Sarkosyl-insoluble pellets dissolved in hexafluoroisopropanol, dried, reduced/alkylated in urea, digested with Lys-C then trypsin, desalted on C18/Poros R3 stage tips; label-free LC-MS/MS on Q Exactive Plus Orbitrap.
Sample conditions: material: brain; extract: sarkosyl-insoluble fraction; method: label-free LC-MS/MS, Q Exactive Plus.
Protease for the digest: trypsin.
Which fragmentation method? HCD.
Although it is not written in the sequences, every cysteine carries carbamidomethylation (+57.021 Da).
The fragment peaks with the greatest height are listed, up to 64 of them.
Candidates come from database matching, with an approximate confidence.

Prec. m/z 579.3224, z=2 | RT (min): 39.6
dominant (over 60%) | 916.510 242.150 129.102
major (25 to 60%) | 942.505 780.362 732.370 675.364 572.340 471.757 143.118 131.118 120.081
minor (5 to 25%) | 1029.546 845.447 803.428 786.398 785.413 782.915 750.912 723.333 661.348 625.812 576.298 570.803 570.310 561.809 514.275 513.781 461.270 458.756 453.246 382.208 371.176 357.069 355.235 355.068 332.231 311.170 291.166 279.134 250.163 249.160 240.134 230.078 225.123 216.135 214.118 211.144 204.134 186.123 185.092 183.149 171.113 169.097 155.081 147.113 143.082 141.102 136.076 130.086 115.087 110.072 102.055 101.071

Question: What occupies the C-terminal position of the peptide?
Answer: It is lysine (K).

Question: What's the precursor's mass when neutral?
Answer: That works out to 1156.630 Da: (m/z − 1.00728) × 2.

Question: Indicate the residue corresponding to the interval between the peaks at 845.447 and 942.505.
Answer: The observed gap, 97.058, agrees with the residue mass of proline (P), 97.053.

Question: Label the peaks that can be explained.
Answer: y1 (147.113), y2 (204.134), y3 (291.166), y6 (572.340), y7 (732.370), y8 (845.447), y9 (942.505), y9++ (471.757), y10 (1029.546), b2 (216.135), y1-H2O (129.102), y1-NH3 (130.086), y2-H2O (186.123), parent-H2O++ (570.310), parent-NH3++ (570.803), PIC internal (371.176)

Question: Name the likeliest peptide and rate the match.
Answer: KSPICPALSGK
Est. probability: 0.99